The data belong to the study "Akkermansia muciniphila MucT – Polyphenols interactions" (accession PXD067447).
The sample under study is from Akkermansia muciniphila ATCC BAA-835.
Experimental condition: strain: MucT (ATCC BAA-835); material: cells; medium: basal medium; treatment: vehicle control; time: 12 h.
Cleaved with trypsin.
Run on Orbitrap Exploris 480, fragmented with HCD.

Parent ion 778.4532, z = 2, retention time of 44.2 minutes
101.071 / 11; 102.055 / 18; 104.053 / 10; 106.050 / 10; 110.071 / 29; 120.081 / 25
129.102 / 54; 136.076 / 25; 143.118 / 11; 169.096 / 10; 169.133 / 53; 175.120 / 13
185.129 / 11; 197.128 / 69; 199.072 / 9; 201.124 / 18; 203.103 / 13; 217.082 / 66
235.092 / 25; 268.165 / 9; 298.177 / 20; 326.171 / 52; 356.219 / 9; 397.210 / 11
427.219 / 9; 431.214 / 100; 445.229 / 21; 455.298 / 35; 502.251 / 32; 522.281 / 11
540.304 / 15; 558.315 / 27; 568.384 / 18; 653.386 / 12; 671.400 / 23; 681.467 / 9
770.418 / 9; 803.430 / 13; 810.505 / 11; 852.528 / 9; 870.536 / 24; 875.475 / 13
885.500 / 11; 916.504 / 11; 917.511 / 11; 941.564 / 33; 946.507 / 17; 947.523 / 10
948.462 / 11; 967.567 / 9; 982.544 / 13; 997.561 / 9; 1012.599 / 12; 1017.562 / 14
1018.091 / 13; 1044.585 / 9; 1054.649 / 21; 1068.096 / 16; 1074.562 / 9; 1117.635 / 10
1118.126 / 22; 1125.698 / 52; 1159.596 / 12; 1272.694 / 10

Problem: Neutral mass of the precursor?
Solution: Taking the proton mass 1.00728 off the m/z and then multiplying by 2 gives 1554.892 Da.

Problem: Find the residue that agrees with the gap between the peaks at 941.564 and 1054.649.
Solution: The distance between the peaks is 113.085, which fits the residue mass of leucine or isoleucine (L/I), 113.084.

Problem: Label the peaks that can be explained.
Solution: 106.050 -> y1 +S | 235.092 -> y2 +E | 431.214 -> y4 +PV | 502.251 -> y5 +A | 885.500 -> y9 | 203.103 -> b2 +TT | 445.229 -> b4 +LE | 558.315 -> b5 +L | 671.400 -> b6 +L | 870.536 -> b8 +KA | 941.564 -> b9 +A | 1054.649 -> b10 +L | 1125.698 -> b11 +A | 217.082 -> y2-H2O | 298.177 -> b3-H2O | 427.219 -> b4-H2O | 540.304 -> b5-H2O | 653.386 -> b6-H2O | 852.528 -> b8-H2O | 169.096 -> internal AP | 169.133 -> internal PV-CO | 185.129 -> internal AL | 197.128 -> internal PV | 268.165 -> internal APV | 326.171 -> internal PVE | 356.219 -> internal LEL | 397.210 -> internal APVE | 102.055 -> immonium E

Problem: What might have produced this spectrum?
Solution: TTLELLKAALAPVES
P(correct): 99%
Other possibilities: n/a